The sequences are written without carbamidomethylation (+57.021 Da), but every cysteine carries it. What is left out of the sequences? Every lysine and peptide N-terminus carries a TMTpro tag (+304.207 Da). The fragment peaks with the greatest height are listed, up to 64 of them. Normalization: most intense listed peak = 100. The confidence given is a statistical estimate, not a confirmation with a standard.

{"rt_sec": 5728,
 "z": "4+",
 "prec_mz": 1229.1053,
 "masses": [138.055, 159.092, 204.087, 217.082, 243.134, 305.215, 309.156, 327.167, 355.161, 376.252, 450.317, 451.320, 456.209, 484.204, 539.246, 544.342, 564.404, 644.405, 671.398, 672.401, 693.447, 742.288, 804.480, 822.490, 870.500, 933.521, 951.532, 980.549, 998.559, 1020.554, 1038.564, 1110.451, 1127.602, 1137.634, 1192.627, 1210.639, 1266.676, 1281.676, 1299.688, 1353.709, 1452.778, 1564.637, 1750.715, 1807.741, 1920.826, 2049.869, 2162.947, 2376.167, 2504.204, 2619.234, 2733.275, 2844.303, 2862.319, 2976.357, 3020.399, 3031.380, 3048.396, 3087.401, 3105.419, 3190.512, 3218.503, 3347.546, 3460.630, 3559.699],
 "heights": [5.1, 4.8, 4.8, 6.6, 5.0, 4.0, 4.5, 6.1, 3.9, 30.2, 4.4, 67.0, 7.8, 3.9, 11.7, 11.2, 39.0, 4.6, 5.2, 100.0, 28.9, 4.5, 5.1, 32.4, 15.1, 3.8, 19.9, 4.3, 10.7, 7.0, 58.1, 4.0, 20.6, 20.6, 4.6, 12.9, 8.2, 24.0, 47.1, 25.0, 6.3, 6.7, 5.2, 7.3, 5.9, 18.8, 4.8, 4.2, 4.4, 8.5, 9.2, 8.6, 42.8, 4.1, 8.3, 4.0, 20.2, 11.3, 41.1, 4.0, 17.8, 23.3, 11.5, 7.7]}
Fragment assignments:
451.320	y1 +K
564.404	y2 +L
693.447	y3 +E
822.490	y4 +E
951.532	y5 +E
1038.564	y6 +S
1137.634	y7 +V
1266.676	y8 +E
1353.709	y9 +S
1452.778	y10 +V
376.252	b1 +A
544.342	b3 +PA
672.401	b4 +Q
870.500	b6 +PT
998.559	b7 +Q
1127.602	b8 +E
1299.688	b10 +TA
2376.167	b19
804.480	y4-H2O
933.521	y5-H2O
1020.554	y6-H2O
980.549	b7-H2O
1210.639	b9-H2O
1281.676	b10-H2O
3031.380	b24-H2O
644.405	a4
217.082	int. SE
243.134	int. IE
309.156	int. QPT-H2O
327.167	int. QPT
355.161	int. PQE
456.209	int. PTQE
484.204	int. PQEE
742.288	int. PQEEEE
159.092	immonium W
305.215	whole tag
Proposed sequence: APAQPTQETAPQEEEEVVHEDNEWGIELVSEVSEEELK
Est. probability: 0.90
Also possible: -
PTMs: only the fixed ones | Chemical formula: C200[13C]14H332N48[15N]4O79 | Theoretical neutral mass: 4912.3911 Da | Share of listed intensity explained: 68% | Backbone bonds with an ion: 18 of 37 | Residues whose order the peaks leave open: P2-A3, P5-T6, T9-A10, P11-H19, E20-L28

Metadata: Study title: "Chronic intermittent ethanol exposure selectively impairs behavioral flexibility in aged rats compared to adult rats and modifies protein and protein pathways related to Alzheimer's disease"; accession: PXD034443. Organism(s): Rattus norvegicus. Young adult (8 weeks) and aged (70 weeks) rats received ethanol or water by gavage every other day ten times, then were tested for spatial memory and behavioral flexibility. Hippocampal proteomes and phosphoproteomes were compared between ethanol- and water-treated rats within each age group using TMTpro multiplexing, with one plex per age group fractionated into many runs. Experimental condition: material: hippocampus; time: aged (70 weeks old at start); tmt mix: ethanol gavage and water gavage rats; fraction: 4. Proteins were subjected to digestion with trypsin. Acquisition instrument: Q Exactive HF.